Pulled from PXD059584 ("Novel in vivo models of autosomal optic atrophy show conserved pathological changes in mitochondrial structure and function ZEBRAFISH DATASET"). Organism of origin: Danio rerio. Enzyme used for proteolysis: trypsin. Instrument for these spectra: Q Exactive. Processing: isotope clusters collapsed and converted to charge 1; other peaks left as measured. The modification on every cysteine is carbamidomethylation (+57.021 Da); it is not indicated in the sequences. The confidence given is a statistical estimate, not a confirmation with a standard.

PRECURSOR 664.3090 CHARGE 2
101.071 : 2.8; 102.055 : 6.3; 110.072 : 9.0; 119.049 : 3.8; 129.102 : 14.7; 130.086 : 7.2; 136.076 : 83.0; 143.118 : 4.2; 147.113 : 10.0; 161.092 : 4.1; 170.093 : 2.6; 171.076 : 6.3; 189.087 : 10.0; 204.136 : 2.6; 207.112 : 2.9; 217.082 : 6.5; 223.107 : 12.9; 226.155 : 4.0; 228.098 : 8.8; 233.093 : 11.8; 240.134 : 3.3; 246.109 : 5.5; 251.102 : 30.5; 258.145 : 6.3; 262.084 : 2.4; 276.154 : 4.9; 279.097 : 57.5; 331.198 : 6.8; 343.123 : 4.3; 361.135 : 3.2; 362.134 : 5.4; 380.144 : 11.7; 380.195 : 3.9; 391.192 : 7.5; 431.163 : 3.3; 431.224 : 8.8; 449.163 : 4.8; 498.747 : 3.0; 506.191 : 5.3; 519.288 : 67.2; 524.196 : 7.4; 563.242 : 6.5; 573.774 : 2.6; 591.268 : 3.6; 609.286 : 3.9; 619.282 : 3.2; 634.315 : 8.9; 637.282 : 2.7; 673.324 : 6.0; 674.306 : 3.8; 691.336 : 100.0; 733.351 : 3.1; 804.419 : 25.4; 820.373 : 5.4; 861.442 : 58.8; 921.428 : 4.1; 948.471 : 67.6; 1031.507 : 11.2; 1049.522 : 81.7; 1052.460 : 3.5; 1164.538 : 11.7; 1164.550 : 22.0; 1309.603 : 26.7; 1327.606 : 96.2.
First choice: YDTSGIGDSREK (99%)
Modifications: none
Monoisotopic mass: 1326.6052 Da
Source protein: Syntaxin-binding protein 1 (stxbp1a, A0A0R4IQM9)
Location: 266-277
Taxon: Danio rerio
Observed mass: 1326.603 Da
Order not fixed by the main ion series: S9-R10
Peak identities: {"y(1)": 147.113, "y(2)": 276.154, "y(4)": 519.288, "y(5)": 634.315, "y(6)": 691.336, "y(7)": 804.419, "y(8)": 861.442, "y(8)++": 431.224, "y(9)": 948.471, "y(10)": 1049.522, "y(11)": 1164.550, "b(2)": 279.097, "b(3)": 380.144, "b(5)": 524.196, "b(6)": 637.282, "b(10)": 1052.460, "y(1)-H2O": 129.102, "y(1)-NH3": 130.086, "y(2)-H2O": 258.145, "y(6)-H2O": 673.324, "y(6)-NH3": 674.306, "y(10)-H2O": 1031.507, "y(11)-H2O++": 573.774, "b(3)-H2O": 362.134, "b(4)-H2O": 449.163, "b(5)-H2O": 506.191, "a(2)": 251.102, "a(6)": 609.286, "precursor": 1327.606, "TS-CO internal": 161.092, "TS-H2O internal": 171.076, "TS internal": 189.087, "DT internal": 217.082, "TSG-H2O internal": 228.098, "TSG internal": 246.109, "DTSG internal": 361.135, "immonium E": 102.055, "immonium Y": 136.076}